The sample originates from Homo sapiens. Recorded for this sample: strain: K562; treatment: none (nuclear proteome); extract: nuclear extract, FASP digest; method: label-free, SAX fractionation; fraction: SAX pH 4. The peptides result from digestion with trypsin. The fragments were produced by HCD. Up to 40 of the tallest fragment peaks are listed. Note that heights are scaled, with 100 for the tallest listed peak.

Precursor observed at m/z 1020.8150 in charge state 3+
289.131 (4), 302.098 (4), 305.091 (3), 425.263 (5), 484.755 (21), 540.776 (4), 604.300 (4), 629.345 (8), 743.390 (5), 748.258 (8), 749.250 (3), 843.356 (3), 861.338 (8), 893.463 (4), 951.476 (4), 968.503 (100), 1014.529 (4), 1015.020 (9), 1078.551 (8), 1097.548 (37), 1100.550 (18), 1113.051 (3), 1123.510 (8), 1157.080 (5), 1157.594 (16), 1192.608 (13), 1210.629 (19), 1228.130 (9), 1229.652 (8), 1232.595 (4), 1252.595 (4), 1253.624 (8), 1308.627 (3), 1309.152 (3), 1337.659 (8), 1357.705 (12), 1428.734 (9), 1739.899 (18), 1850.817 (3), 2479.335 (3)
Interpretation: GEDSGC(cam)AALGDC(cam)KPLTAFLEPQNGFLHR
Probability correct: 0.99
Other possibilities: n/a
Monoisotopic mass: 3059.4229 Da | Matched intensity: 76% | Bonds covered: 15 of 27 | Observed mass: 3059.423 Da | Order not shown by the fragments: G1-D3, S4-C6, G10-D11, C12-K13, P14-T16, P21-Q22, G24-F25, L26-R28
Annotation: {"y3": 425.26, "y5": 629.35, "y6": 743.39, "y8": 968.50, "y8²⁺": 484.76, "y9": 1097.55, "y10": 1210.63, "y11": 1357.71, "y12": 1428.73, "y15": 1739.90, "y17²⁺": 1014.53, "y19²⁺": 1100.55, "y20²⁺": 1157.08, "y21²⁺": 1192.61, "y22²⁺": 1228.13, "b3": 302.10, "b8": 748.26, "b9": 861.34, "b18": 1850.82, "y8-NH3": 951.48, "b17-H2O²⁺": 843.36, "int. C(cam)K": 289.13, "int. SGC(cam)": 305.09}